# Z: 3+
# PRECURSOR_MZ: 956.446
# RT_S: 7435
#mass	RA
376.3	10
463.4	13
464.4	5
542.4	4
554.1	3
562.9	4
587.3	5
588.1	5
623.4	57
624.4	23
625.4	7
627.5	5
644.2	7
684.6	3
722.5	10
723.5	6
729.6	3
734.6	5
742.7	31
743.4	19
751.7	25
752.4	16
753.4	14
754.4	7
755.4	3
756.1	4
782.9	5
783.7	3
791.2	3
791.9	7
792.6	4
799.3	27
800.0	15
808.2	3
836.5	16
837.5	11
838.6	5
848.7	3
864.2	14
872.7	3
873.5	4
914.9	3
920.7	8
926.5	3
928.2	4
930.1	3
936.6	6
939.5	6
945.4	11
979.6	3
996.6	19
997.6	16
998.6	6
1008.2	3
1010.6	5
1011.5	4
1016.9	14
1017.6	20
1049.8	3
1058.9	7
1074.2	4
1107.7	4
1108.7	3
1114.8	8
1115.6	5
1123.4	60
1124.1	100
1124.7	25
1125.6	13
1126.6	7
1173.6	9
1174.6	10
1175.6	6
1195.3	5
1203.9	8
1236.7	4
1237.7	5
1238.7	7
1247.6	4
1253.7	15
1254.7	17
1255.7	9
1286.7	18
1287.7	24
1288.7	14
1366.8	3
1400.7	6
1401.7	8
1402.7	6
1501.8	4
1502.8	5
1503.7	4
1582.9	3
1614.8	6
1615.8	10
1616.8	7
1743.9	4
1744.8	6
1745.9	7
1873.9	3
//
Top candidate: (tmt)-AYC(cam)EPC(cam)YINTLEQC(cam)NVC(cam)SK(tmt)
ID confidence: high, 99%
Intensity explained: 39%
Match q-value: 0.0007
Organism: Homo sapiens
Residues whose order the peaks leave open: A1-C6
Fragment assignments: 376.3 y1 +K(tmt), 463.4 y2 +S, 623.4 y3 +C(cam), 722.5 y4 +V, 836.5 y5 +N, 996.6 y6 +C(cam), 1124.7 y7 +Q, 562.9 y7++, 1253.7 y8 +E, 1366.8 y9 +L, 734.6 y10++ +T, 1010.6 b6, 1173.6 b7 +Y, 1286.7 b8 +I, 1400.7 b9 +N, 1501.8 b10 +T, 751.7 b10++, 1614.8 b11 +L, 1743.9 b12 +E, 936.6 b13++ +Q, 1016.9 b14++ +C(cam), 1123.4 b16++ +NV, 979.6 y6-NH3, 1236.7 y8-NH3, 742.7 b10-H2O++, 723.5 y4 M+1, 837.5 y5 M+1, 1125.6 y7 M+1

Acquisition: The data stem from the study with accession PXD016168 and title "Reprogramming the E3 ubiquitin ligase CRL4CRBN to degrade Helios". Species of origin: Homo sapiens. Experimental condition: run type: fraction series; strain: Jurkat; material: cells; health: T-cell acute lymphoblastic leukemia cell line; time: 4 hours; tmt channels: vehicle (DMSO) x3, ALV1 1 µM, ALV2 1 µM; fraction: 16. Proteolysis was carried out with trypsin. Fragment spectra were generated by CID and measured on Orbitrap Fusion Lumos. The fragment scans are low resolution (about ±0.5 m/z).